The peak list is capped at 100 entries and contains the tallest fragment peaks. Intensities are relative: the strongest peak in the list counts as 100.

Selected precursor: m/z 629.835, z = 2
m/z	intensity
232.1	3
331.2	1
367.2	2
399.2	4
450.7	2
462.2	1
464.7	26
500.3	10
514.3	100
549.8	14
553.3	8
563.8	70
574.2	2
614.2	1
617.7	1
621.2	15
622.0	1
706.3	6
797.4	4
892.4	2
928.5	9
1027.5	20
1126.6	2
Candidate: [TMT6plex]-HWPFMVVN
Confidence: firm, 99%
Formula: C58[13C]4H88N13[15N]O12S
Share of listed intensity explained: 85%
Backbone bonds with an ion: 6 of 7
Observed mass: 1257.655 Da
Specificity: one end was not made by the enzyme
Annotation: 232.1 -> y2; 331.2 -> y3; 367.2 -> b1; 399.2 -> b4^2; 462.2 -> y4; 464.7 -> b5^2; 514.3 -> b6^2; 553.3 -> b2; 563.8 -> b7^2; 706.3 -> y6; 797.4 -> b4; 892.4 -> y7; 928.5 -> b5; 1027.5 -> b6; 1126.6 -> b7

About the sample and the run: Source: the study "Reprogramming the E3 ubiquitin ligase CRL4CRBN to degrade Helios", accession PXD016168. Sample species: Homo sapiens. The sample: run type: fraction series; strain: Jurkat; material: cells; health: T-cell acute lymphoblastic leukemia cell line; time: 4 hours; tmt channels: vehicle (DMSO) x3, ALV1 1 µM, ALV2 1 µM; fraction: 5. Protease for the digest: trypsin. These are CID spectra acquired on Orbitrap Fusion Lumos. Fragment masses are of low resolution, good to about 0.5 m/z.